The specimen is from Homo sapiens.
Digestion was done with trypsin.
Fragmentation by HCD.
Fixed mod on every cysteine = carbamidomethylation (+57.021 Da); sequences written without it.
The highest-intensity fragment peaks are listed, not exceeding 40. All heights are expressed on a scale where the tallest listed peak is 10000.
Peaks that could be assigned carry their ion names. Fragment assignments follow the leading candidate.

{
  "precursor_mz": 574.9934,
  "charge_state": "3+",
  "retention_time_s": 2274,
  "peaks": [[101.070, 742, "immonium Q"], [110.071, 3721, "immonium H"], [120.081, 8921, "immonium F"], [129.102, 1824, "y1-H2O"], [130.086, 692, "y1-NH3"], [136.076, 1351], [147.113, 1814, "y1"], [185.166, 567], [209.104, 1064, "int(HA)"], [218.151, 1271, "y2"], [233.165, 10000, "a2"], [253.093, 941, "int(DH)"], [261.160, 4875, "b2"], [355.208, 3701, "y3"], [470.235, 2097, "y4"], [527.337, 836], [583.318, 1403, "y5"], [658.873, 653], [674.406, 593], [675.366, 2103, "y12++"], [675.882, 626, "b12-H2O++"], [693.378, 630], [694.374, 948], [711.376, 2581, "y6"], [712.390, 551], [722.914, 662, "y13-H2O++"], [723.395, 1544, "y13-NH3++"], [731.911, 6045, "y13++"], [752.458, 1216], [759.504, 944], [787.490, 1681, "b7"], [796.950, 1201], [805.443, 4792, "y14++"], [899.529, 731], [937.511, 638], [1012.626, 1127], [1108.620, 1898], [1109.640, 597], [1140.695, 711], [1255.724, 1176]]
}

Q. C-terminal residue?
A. K, lysine.

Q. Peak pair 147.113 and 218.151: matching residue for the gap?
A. The gap equals 71.038 and corresponds to alanine (A), which has a residue mass of 71.037.

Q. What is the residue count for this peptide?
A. Length: 15 residues.

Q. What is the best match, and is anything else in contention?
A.
1. LFIIRGSPQQIDHAK	confident, 99%

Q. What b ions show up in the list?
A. b2 and b7.

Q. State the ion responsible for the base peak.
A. For m/z 233.165, the assignment is a2: the first 2 residues (LF), charge 1+, minus CO.